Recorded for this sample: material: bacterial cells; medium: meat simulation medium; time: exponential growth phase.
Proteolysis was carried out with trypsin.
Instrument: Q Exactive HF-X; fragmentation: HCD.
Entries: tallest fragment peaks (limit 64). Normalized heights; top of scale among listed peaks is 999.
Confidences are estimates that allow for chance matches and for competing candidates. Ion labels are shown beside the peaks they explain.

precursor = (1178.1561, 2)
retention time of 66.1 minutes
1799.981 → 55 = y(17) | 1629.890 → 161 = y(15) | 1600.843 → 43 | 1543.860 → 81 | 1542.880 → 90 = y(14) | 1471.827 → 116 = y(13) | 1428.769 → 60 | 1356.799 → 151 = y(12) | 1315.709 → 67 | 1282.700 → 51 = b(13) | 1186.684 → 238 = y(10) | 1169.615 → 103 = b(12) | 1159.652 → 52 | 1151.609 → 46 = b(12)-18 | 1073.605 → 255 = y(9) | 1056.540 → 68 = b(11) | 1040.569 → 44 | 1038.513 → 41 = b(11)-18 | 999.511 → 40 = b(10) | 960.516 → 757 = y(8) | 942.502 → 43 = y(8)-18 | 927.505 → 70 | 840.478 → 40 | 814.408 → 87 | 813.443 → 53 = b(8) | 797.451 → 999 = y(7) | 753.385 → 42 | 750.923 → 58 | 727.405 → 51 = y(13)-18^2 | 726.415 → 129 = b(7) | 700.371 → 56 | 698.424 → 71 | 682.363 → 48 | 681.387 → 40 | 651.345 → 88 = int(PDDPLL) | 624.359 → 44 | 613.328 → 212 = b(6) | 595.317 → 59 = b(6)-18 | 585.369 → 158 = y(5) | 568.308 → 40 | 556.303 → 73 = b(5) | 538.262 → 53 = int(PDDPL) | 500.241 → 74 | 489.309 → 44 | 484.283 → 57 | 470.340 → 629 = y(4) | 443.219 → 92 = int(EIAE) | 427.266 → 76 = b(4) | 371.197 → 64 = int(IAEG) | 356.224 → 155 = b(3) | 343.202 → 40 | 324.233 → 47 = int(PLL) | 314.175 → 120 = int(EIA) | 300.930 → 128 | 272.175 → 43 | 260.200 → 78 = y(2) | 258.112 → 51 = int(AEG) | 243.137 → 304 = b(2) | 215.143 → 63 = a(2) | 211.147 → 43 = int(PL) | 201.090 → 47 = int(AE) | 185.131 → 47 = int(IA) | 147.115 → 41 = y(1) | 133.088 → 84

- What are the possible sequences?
  LEIAEGLSADGLLIYPDDPLLK
Certainty: 99%

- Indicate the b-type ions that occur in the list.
  b2, b3, b4, b5, b6, b7, b8, b10, b11, b12 and b13.

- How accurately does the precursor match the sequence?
  We calculate m/z 1178.1383, so the error is +15.1 ppm.

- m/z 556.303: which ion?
  m/z 556.303 is b(5): the first 5 residues (LEIAE), charge 1+.

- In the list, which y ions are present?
  y1, y2, y4, y5, y7, y8, y9, y10, y12, y13, y14, y15 and y17.